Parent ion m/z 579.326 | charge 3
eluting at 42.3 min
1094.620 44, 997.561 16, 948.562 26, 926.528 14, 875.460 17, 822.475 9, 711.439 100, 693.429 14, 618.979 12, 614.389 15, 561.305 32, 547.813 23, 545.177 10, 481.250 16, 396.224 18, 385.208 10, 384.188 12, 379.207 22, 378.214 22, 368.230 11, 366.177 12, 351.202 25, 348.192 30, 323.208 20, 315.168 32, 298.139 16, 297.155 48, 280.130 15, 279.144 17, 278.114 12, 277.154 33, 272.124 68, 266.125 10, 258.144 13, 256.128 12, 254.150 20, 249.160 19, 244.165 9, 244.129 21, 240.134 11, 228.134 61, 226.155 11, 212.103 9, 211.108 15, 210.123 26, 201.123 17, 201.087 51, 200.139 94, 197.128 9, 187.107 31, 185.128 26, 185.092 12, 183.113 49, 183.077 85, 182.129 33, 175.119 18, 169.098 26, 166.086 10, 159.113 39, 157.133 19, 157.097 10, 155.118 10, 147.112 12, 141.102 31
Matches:
  (+42.01)-SAAIASVPASQPPKLEK [99%]
Modifications: acetylation on the N-terminus; Monoisotopic mass: 1734.9516 Da; Matched intensity: 34%; Bonds covered: 9 of 16; From protein: Citrate/oxoglutarate carrier protein (MMYC01_206914, A0A175VWU0); Location: 2-18; Protein's organism: Madurella mycetomatis
Marked peaks: 711.439: y6 | 183.077: b2-18 | 272.124: b3 | 201.087: b2 | 1094.620: y10 | 547.813: y10^2 | 244.129: a3 | 323.208: int PPK | 997.561: y9 | 614.389: y5 | 926.528: y8 | 693.429: y6-18 | 258.144: y2-18 | 147.112: y1 | 384.188: int PASQ | 256.128: int PAS | 385.208: b4 | 822.475: y7-17

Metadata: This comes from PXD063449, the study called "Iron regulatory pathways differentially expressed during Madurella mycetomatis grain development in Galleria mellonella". Sample organism: Madurella mycetomatis. Sample conditions: strain: MM55; material: mycelia; treatment: iron limitation; time: 7 days; medium: iron-deplete yeast nitrogen base with glucose and glutamine, pH 6.5; extract: SDS lysate, FASP tryptic digest. Digested with trypsin. Data were collected with HCD fragmentation on Q Exactive.